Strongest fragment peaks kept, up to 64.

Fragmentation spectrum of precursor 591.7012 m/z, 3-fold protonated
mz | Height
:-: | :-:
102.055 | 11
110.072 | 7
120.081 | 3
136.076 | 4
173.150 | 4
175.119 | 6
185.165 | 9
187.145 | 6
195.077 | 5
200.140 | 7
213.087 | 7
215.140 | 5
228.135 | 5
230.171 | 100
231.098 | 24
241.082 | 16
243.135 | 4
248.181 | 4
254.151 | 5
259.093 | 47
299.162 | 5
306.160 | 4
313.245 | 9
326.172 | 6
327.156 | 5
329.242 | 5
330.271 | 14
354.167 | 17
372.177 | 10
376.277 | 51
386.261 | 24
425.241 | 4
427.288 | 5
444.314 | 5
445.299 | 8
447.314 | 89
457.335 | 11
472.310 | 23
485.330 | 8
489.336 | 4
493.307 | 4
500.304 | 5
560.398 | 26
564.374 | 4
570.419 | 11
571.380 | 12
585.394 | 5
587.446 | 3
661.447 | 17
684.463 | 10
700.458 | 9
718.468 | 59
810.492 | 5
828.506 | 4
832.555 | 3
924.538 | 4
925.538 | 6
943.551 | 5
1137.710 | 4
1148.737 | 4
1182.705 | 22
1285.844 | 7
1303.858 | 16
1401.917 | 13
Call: EELVK(+229.16)NLGTIAK(+229.16) (confidence 99%)
Modified residues: a TMT 6/10/11-plex tag on K5 and a TMT 6/10/11-plex tag on K12
Formula: C74[13C]8H143N17[15N]2O23
Theoretical neutral mass: 1772.0813 Da
Mass error: +0.2 ppm
Source protein: Endoplasmin (HSP90B1, P14625)
Location: 157-168
Taxon: Homo sapiens
Observed mass: 1772.082 Da
Residues whose order the peaks leave open: V4-K5, N6-L7
Fragment annotation:
* 376.277 = y1 +K(+229.16)
* 447.314 = y2 +A
* 560.398 = y3 +I
* 661.447 = y4 +T
* 718.468 = y5 +G
* 1401.917 = y9
* 259.093 = b2 +EE
* 372.177 = b3 +L
* 828.506 = b5 +VK(+229.16)
* 700.458 = y5-H2O
* 241.082 = b2-H2O
* 354.167 = b3-H2O
* 810.492 = b5-H2O
* 924.538 = b6-H2O
* 102.055 = a1
* 231.098 = a2
* 187.145 = int. TI-CO
* 200.140 = int. NL-CO
* 215.140 = int. TI
* 228.135 = int. NL
* 243.135 = int. EL
* 444.314 = int. K(+229.16)N-CO
* 457.335 = int. VK(+229.16)
* 472.310 = int. K(+229.16)N
* 570.419 = int. LVK(+229.16)
* 571.380 = int. VK(+229.16)N
* 585.394 = int. K(+229.16)NL
* 684.463 = int. LVK(+229.16)N
* 230.171 = intact tag

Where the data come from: The biological material was derived from Homo sapiens. The sample: strain: iPSC line with NKX2-1 GFP and SFTPC tdTomato reporters; material: iPSC-derived alveolar epithelial type 2 cells; genotype: doxycycline-inducible KRAS G12D in AAVS1; extract: whole proteome; tmt mix: doxycycline vs vehicle. Protease for the digest: trypsin. Data acquired on Q Exactive HF-X. Fragment m/z values are singly charged equivalents where a charge could be assigned, and as recorded otherwise.